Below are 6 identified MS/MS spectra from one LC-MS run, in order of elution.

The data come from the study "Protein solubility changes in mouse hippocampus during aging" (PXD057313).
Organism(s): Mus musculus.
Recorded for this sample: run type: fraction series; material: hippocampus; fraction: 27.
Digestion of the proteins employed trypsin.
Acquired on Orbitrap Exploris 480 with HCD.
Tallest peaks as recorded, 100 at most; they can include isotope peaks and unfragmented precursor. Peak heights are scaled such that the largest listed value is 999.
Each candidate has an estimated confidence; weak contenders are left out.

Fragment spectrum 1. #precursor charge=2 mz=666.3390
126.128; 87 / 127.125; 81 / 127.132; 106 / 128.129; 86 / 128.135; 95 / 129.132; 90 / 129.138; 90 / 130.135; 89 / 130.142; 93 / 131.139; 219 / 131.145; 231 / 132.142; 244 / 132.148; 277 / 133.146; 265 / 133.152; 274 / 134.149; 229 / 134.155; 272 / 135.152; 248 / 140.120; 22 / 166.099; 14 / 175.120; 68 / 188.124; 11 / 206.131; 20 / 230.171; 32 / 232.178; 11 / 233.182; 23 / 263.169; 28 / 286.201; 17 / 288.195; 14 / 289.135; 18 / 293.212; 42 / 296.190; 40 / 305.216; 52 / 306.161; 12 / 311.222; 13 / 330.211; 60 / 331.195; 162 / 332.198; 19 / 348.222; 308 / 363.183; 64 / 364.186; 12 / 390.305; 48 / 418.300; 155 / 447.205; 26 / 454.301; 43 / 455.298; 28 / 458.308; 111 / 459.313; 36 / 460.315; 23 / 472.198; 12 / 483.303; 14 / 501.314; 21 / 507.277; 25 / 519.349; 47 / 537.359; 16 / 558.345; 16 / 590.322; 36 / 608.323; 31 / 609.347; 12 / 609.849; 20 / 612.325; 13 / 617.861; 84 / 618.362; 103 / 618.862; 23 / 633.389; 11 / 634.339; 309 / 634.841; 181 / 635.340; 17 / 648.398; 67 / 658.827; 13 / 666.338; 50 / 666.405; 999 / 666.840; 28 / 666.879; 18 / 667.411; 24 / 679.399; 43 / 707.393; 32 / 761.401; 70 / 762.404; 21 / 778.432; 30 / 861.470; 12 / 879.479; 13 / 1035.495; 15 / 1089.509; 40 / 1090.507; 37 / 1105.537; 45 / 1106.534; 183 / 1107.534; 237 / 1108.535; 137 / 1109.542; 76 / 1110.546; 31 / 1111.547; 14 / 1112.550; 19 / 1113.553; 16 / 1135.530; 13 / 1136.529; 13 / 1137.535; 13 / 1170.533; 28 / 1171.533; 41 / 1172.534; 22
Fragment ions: 175.12 -> y1+, 306.16 -> y2+, 507.28 -> b2+, 608.32 -> b3+, 707.39 -> b4+, 778.43 -> b5+, 879.48 -> b6+, 289.14 -> y2-NH3+, 761.40 -> y7-CH4SO+, 861.47 -> b6-H2O+, 679.40 -> a4+, 634.34 -> precursor-CH4SO++, 666.34 -> precursor++, 305.22 -> tag ion, 126.13 -> tag reporter, 127.13 -> tag reporter, 127.13 -> tag reporter, 128.13 -> tag reporter, 128.14 -> tag reporter, 129.13 -> tag reporter, 129.14 -> tag reporter, 130.14 -> tag reporter, 130.14 -> tag reporter, 131.14 -> tag reporter, 131.15 -> tag reporter, 132.14 -> tag reporter, 132.15 -> tag reporter, 133.15 -> tag reporter, 133.15 -> tag reporter, 134.15 -> tag reporter, 134.16 -> tag reporter, 135.15 -> tag reporter, 634.84 -> precursor-CH4SO++ isotope, 635.34 -> precursor-CH4SO++ 2nd isotope, 666.84 -> precursor++ isotope, 762.40 -> y7-CH4SO+ isotope
Proposed peptide: [+304.2071]-SDTVATM[+15.9949]MR
Confidence in the match: high, 90%
Molecular formula: C47[13C]7H95N13[15N]2O19S2
From protein: SH3 and multiple ankyrin repeat domains protein 2 (Shank2, Q80Z38)
Residues: 564-572

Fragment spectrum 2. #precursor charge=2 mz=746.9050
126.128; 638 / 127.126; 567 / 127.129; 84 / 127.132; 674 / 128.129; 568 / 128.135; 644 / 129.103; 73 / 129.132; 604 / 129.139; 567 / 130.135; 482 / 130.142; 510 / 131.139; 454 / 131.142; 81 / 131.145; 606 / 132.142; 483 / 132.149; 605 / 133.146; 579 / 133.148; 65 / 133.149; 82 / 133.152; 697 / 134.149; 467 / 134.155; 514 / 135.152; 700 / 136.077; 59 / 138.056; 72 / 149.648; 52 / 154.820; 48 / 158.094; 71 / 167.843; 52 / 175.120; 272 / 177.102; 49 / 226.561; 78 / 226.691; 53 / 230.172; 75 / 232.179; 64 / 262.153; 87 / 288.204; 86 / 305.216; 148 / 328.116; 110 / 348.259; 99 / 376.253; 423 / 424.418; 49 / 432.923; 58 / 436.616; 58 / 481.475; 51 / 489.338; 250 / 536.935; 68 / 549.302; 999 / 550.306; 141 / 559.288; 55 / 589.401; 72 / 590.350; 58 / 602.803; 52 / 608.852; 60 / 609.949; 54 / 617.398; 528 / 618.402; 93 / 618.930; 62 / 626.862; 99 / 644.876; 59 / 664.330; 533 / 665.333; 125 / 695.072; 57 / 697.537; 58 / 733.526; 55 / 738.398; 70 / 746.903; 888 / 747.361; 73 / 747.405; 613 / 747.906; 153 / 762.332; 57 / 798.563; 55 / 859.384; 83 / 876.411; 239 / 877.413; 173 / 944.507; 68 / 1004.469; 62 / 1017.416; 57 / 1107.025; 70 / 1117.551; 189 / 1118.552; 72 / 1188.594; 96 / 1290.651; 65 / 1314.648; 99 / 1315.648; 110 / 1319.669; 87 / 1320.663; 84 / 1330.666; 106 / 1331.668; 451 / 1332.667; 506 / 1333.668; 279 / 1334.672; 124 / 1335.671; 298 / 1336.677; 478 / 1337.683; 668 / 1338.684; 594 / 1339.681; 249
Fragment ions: 175.12 -> y1+, 262.15 -> y2+, 549.30 -> y5+, 664.33 -> y6+, 876.41 -> y8+, 1004.47 -> y9+, 1117.55 -> y10+, 376.25 -> b1+, 489.34 -> b2+, 617.40 -> b3+, 944.51 -> b6+, 158.09 -> y1-NH3+, 762.33 -> y7-NH3+, 859.38 -> y8-NH3+, 348.26 -> a1+, 589.40 -> a3+, 738.40 -> precursor-NH3++, 746.90 -> precursor++, 328.12 -> PDD internal, 305.22 -> tag ion, 126.13 -> tag reporter, 127.13 -> tag reporter, 127.13 -> tag reporter, 127.13 -> tag reporter, 128.13 -> tag reporter, 128.14 -> tag reporter, 129.13 -> tag reporter, 129.14 -> tag reporter, 130.14 -> tag reporter, 130.14 -> tag reporter, 131.14 -> tag reporter, 131.14 -> tag reporter, 131.15 -> tag reporter, 132.14 -> tag reporter, 132.15 -> tag reporter, 133.15 -> tag reporter, 133.15 -> tag reporter, 133.15 -> tag reporter, 133.15 -> tag reporter, 134.15 -> tag reporter, 134.16 -> tag reporter, 135.15 -> tag reporter, 550.31 -> y5+ isotope, 618.40 -> b3+ isotope, 665.33 -> y6+ isotope, 747.41 -> precursor++ isotope, 747.91 -> precursor++ 2nd isotope, 877.41 -> y8+ isotope, 1118.55 -> y10+ isotope
Proposed peptide: [+304.2071]-ALQPDDSTVSR
Confidence in the match: very high, 99%
Molecular formula: C56[13C]7H106N16[15N]2O23
From protein: HEAT repeat-containing protein 6 (Heatr6, Q6P1G0)
Residues: 39-49

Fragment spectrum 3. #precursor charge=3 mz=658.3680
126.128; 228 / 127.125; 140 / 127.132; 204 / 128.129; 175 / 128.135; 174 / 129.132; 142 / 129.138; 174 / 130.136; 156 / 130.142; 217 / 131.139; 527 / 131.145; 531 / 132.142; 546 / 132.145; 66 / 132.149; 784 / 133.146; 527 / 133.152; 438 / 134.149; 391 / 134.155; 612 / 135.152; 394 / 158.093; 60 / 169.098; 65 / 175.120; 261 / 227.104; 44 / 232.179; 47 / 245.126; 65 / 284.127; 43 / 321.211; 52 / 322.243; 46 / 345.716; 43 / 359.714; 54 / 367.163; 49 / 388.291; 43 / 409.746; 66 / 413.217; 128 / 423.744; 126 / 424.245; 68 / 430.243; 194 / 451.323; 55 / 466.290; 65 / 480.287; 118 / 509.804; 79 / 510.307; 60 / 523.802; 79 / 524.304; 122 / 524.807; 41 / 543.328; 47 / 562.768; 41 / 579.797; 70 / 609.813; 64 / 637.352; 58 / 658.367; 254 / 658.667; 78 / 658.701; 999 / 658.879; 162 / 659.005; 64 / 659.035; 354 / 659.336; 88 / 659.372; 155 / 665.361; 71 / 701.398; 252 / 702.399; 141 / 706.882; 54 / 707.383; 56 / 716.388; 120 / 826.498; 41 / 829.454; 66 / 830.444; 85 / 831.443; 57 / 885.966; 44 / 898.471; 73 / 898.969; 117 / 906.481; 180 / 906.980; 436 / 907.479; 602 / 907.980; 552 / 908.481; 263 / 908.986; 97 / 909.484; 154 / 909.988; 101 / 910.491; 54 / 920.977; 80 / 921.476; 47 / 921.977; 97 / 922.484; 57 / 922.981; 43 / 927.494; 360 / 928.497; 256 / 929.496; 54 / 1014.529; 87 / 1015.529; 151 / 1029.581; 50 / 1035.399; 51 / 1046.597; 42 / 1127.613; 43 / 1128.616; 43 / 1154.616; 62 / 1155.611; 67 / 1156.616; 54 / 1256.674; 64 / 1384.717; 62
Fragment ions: 175.12 -> y1+, 430.24 -> y4+, 543.33 -> y5+, 701.40 -> y7+, 830.44 -> y8+, 927.49 -> y9+, 1014.53 -> y10+, 1127.61 -> y11+, 1384.72 -> y13+, 359.71 -> b3++, 423.74 -> b4++, 480.29 -> b5++, 1046.60 -> b6+, 523.80 -> b6++, 665.36 -> b9++, 158.09 -> y1-NH3+, 245.13 -> y2-NH3+, 413.22 -> y4-NH3+, 829.45 -> b4-NH3+, 706.88 -> b10-H2O++, 658.37 -> precursor+++, 284.13 -> PEG internal, 126.13 -> tag reporter, 127.13 -> tag reporter, 127.13 -> tag reporter, 128.13 -> tag reporter, 128.14 -> tag reporter, 129.13 -> tag reporter, 129.14 -> tag reporter, 130.14 -> tag reporter, 130.14 -> tag reporter, 131.14 -> tag reporter, 131.15 -> tag reporter, 132.14 -> tag reporter, 132.15 -> tag reporter, 132.15 -> tag reporter, 133.15 -> tag reporter, 133.15 -> tag reporter, 134.15 -> tag reporter, 134.16 -> tag reporter, 135.15 -> tag reporter, 424.25 -> b4++ isotope, 702.40 -> y7+ isotope, 707.38 -> b10-H2O++ isotope, 831.44 -> y8+ isotope, 928.50 -> y9+ isotope, 929.50 -> y9+ 2nd isotope, 1128.62 -> y11+ isotope
Proposed peptide: [+304.2071]-RQEQLSPEGTLPASR
Confidence in the match: very high, 99%
Molecular formula: C77[13C]7H142N24[15N]2O28

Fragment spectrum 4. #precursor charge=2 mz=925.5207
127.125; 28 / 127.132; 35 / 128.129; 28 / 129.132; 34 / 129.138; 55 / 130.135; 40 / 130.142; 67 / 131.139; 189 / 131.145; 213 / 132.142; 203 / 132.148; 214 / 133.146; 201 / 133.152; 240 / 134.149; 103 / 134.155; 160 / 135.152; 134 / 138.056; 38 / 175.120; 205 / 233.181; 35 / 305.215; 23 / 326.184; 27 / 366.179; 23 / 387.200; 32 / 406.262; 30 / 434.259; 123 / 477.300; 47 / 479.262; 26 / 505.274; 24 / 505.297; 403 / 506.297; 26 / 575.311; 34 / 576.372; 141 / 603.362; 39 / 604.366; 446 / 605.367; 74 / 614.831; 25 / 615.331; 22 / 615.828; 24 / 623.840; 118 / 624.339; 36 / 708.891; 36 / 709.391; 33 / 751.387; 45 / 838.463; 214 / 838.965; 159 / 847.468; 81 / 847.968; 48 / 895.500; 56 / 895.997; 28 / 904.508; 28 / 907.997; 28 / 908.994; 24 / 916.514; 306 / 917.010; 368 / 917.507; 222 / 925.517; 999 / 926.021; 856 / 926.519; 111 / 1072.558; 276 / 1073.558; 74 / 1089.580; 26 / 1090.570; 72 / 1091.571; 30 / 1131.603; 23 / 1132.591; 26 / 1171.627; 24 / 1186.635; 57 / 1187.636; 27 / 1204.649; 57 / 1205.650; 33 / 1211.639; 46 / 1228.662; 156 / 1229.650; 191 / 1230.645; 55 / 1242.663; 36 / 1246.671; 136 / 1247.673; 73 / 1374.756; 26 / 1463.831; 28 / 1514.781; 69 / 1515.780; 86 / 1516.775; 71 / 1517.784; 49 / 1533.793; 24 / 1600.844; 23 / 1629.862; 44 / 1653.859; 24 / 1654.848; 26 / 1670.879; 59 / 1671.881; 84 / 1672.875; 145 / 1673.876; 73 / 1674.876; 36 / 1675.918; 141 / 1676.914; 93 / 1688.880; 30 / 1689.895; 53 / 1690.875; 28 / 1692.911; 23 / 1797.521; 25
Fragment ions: 175.12 -> y1+, 387.20 -> y3+, 575.31 -> y10++, 1246.67 -> y11+, 623.84 -> y11++, 708.89 -> y13++, 434.26 -> b1+, 505.30 -> b2+, 604.37 -> b3+, 1463.83 -> b11+, 1675.92 -> b13+, 838.46 -> b13++, 751.39 -> y6-NH3+, 1131.60 -> y10-H2O+, 1132.59 -> y10-NH3+, 1228.66 -> y11-H2O+, 1229.65 -> y11-NH3+, 614.83 -> y11-H2O++, 406.26 -> a1+, 477.30 -> a2+, 576.37 -> a3+, 916.51 -> precursor-H2O++, 925.52 -> precursor++, 366.18 -> PPGN internal, 479.26 -> PPGNI internal, 305.22 -> tag ion, 127.13 -> tag reporter, 127.13 -> tag reporter, 128.13 -> tag reporter, 129.13 -> tag reporter, 129.14 -> tag reporter, 130.14 -> tag reporter, 130.14 -> tag reporter, 131.14 -> tag reporter, 131.15 -> tag reporter, 132.14 -> tag reporter, 132.15 -> tag reporter, 133.15 -> tag reporter, 133.15 -> tag reporter, 134.15 -> tag reporter, 134.16 -> tag reporter, 135.15 -> tag reporter, 506.30 -> b2+ isotope, 605.37 -> b3+ isotope, 615.33 -> y11-H2O++ isotope, 615.83 -> y11-H2O++ 2nd isotope, 624.34 -> y11++ isotope, 709.39 -> y13++ isotope, 838.97 -> b13++ isotope, 917.01 -> precursor-H2O++ isotope, 917.51 -> precursor-H2O++ 2nd isotope, 926.02 -> precursor++ isotope, 926.52 -> precursor++ 2nd isotope, 1230.65 -> y11-NH3+ isotope, 1247.67 -> y11+ isotope, 1676.91 -> b13+ isotope
Proposed peptide: [+304.2071]-EAVPPGNIPQRPDR
Confidence in the match: very high, 98%
Molecular formula: C74[13C]7H133N23[15N]2O24
From protein: Leucine-rich repeat-containing protein 7 (Lrrc7, Q80TE7)
Residues: 744-757

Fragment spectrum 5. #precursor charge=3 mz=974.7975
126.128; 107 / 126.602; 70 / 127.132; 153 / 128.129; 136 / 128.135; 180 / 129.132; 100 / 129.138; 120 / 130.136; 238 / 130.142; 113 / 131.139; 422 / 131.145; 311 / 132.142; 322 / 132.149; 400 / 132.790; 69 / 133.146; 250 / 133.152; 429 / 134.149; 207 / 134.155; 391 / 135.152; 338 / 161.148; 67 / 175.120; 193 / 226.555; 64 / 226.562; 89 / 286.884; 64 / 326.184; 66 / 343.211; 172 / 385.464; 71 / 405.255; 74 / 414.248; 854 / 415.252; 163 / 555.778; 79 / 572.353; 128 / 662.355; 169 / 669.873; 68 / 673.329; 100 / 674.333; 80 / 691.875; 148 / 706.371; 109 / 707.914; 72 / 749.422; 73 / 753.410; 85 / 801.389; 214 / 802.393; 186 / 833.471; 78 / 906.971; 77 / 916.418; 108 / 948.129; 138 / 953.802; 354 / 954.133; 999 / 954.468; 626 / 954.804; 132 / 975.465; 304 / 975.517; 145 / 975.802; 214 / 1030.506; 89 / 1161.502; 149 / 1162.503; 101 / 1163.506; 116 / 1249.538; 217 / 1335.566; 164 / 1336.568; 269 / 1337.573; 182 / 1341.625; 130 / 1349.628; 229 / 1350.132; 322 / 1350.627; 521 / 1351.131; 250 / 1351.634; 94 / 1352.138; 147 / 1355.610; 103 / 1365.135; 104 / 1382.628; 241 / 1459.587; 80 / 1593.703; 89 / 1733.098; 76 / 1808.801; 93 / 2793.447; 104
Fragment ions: 175.12 -> y1+, 343.21 -> y3+, 414.25 -> y4+, 673.33 -> y7+, 801.39 -> y8+, 916.42 -> y9+, 1161.50 -> y12+, 1335.57 -> y14+, 833.47 -> b4+, 326.18 -> y3-NH3+, 572.35 -> b2-NH3+, 126.13 -> tag reporter, 127.13 -> tag reporter, 128.13 -> tag reporter, 128.14 -> tag reporter, 129.13 -> tag reporter, 129.14 -> tag reporter, 130.14 -> tag reporter, 130.14 -> tag reporter, 131.14 -> tag reporter, 131.15 -> tag reporter, 132.14 -> tag reporter, 132.15 -> tag reporter, 133.15 -> tag reporter, 133.15 -> tag reporter, 134.15 -> tag reporter, 134.16 -> tag reporter, 135.15 -> tag reporter, 415.25 -> y4+ isotope, 674.33 -> y7+ isotope, 802.39 -> y8+ isotope, 1162.50 -> y12+ isotope, 1163.51 -> y12+ 2nd isotope
Proposed peptide: [+304.2071]-RQPM[+15.9949]PSPSEGSLSSGGMDQGSDAPAR
Confidence in the match: high, 90%
Molecular formula: C111[13C]7H193N35[15N]2O45S2
From protein: Serine/threonine-protein kinase MRCK alpha (Cdc42bpa, Q3UU96)
Residues: 1646-1671

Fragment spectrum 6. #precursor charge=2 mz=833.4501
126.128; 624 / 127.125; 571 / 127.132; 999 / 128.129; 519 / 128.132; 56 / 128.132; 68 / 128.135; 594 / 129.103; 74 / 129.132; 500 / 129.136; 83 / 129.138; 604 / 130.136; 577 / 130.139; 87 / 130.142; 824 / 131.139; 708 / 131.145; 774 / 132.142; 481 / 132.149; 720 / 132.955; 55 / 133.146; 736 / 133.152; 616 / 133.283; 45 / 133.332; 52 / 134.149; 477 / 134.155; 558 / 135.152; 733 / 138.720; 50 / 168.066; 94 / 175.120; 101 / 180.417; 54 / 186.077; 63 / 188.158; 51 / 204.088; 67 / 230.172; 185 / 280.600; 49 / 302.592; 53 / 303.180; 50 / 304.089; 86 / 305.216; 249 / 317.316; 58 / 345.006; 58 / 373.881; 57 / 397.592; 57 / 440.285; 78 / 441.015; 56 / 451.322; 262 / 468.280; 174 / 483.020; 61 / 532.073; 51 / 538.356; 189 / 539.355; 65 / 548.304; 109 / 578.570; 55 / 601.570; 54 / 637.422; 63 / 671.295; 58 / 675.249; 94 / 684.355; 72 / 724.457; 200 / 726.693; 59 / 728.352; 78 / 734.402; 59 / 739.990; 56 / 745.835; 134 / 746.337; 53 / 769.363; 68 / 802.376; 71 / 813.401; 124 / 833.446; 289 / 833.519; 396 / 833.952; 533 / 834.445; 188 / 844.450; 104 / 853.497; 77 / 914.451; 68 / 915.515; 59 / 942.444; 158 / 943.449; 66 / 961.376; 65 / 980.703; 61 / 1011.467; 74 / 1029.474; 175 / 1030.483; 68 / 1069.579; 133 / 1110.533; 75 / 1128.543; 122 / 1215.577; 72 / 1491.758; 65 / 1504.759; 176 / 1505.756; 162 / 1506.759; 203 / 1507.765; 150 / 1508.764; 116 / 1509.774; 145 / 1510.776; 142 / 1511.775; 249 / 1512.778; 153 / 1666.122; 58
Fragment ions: 451.32 -> y1+, 538.36 -> y2+, 637.42 -> y3+, 724.46 -> y4+, 853.50 -> y5+, 1069.58 -> y7+, 468.28 -> b1+, 684.36 -> b3+, 813.40 -> b4+, 942.44 -> b5+, 1029.47 -> b6+, 1128.54 -> b7+, 1215.58 -> b8+, 1011.47 -> b6-H2O+, 1110.53 -> b7-H2O+, 440.29 -> a1+, 914.45 -> a5+, 833.45 -> precursor++, 305.22 -> tag ion, 126.13 -> tag reporter, 127.13 -> tag reporter, 127.13 -> tag reporter, 128.13 -> tag reporter, 128.13 -> tag reporter, 128.13 -> tag reporter, 128.14 -> tag reporter, 129.13 -> tag reporter, 129.14 -> tag reporter, 129.14 -> tag reporter, 130.14 -> tag reporter, 130.14 -> tag reporter, 130.14 -> tag reporter, 131.14 -> tag reporter, 131.15 -> tag reporter, 132.14 -> tag reporter, 132.15 -> tag reporter, 133.15 -> tag reporter, 133.15 -> tag reporter, 134.15 -> tag reporter, 134.16 -> tag reporter, 135.15 -> tag reporter, 539.36 -> y2+ isotope, 833.95 -> precursor++ isotope, 943.45 -> b5+ isotope, 1030.48 -> b6+ isotope
Proposed peptide: [+304.2071]-YESEESVSK[+304.2071]
Confidence in the match: very high, 99%
Molecular formula: C60[13C]14H118N12[15N]4O26
From protein: Lysosomal-trafficking regulator (Lyst, P97412)
Residues: 2837-2845